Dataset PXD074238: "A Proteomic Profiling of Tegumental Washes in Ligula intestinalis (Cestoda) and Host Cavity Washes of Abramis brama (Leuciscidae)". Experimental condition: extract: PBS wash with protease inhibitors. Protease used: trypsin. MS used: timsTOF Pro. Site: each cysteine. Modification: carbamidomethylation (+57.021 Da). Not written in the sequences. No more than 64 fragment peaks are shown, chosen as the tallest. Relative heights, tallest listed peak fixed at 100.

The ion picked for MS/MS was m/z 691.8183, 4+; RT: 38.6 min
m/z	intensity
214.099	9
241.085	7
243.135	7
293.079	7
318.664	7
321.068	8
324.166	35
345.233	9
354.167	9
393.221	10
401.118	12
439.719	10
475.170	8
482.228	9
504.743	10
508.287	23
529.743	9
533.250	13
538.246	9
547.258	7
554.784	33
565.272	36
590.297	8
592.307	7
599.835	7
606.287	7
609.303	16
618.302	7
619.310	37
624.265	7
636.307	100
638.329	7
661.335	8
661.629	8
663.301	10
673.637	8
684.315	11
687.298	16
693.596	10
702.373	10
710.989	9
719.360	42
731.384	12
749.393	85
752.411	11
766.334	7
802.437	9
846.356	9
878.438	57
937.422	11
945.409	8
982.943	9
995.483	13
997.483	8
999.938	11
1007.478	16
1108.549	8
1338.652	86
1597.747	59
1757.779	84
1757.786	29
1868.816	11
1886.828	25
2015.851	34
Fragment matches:
508.287: y4
995.483: y8
1108.549: y9 +I
554.784: y9++
619.310: y10++ +E
1338.652: y11 +T
719.360: y12++ +V
1597.747: y13 +C
533.250: y13+++
1757.786: y14 +C
1886.828: y15 +E
2015.851: y16 +E
324.166: b3 +VHS
565.272: b6 +PSG
636.307: b7 +A
318.664: b7++
749.393: b8 +L
878.438: b9 +E
439.719: b9++
1007.478: b10 +E
1868.816: y15-H2O
999.938: y16-NH3++
547.258: b6-H2O
618.302: b7-H2O
731.384: b8-H2O
243.135: LE internal
321.068: CC internal
Likeliest peptide: VHSPSGALEECCVTEIDEDKYAVR, 0.98
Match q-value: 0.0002 | Neutral mass: 2763.244 Da